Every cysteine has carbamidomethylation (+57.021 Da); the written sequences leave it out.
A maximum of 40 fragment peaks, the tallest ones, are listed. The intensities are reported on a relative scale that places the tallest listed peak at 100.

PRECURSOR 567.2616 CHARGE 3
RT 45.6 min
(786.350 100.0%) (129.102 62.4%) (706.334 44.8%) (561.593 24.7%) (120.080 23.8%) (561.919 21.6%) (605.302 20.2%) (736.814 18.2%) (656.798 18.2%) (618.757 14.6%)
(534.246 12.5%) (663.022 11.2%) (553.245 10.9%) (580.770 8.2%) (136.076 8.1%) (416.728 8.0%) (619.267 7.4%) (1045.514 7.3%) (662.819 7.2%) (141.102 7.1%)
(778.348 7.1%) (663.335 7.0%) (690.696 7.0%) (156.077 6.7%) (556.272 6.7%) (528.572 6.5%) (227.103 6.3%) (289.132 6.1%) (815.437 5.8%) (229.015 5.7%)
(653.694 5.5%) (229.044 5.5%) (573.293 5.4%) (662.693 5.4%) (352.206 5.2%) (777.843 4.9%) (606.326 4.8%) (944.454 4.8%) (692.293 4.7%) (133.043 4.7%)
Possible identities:
  KQSSSSRDDNMFQIG (high)
Elemental formula: C68H110N22O27S
Theoretical neutral mass: 1698.7631 Da
Precursor mass error: -0.1 ppm
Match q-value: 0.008
Residues the ladder does not order: Q2-N10, Q13-G15
Ions assigned:
(786.350 100.0%)[y14 2+] (129.102 62.4%)[none] (706.334 44.8%)[none] (561.593 24.7%)[precursor-NH3 3+] (120.080 23.8%)[b2-H2O 2+] (561.919 21.6%)[none] (605.302 20.2%)[none] (736.814 18.2%)[none] (656.798 18.2%)[none] (618.757 14.6%)[b11 2+]
(534.246 12.5%)[none] (663.022 11.2%)[none] (553.245 10.9%)[b10 2+] (580.770 8.2%)[none] (136.076 8.1%)[none] (416.728 8.0%)[none] (619.267 7.4%)[none] (1045.514 7.3%)[none] (662.819 7.2%)[none] (141.102 7.1%)[none]
(778.348 7.1%)[y14-NH3 2+ 13C] (663.335 7.0%)[none] (690.696 7.0%)[none] (156.077 6.7%)[none] (556.272 6.7%)[none] (528.572 6.5%)[none] (227.103 6.3%)[none] (289.132 6.1%)[none] (815.437 5.8%)[none] (229.015 5.7%)[none]
(653.694 5.5%)[none] (229.044 5.5%)[none] (573.293 5.4%)[none] (662.693 5.4%)[none] (352.206 5.2%)[none] (777.843 4.9%)[y14-NH3 2+] (606.326 4.8%)[none] (944.454 4.8%)[none] (692.293 4.7%)[b12 2+] (133.043 4.7%)[none]

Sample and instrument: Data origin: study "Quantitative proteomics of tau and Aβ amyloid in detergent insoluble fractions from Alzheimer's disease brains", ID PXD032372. This one is from Homo sapiens. The sample: material: frontal cortex; clinical group: Alzheimer's disease. Digestion of the proteins employed Lys-N. The fragmentation method was HCD, and the measurements were made on Orbitrap Eclipse.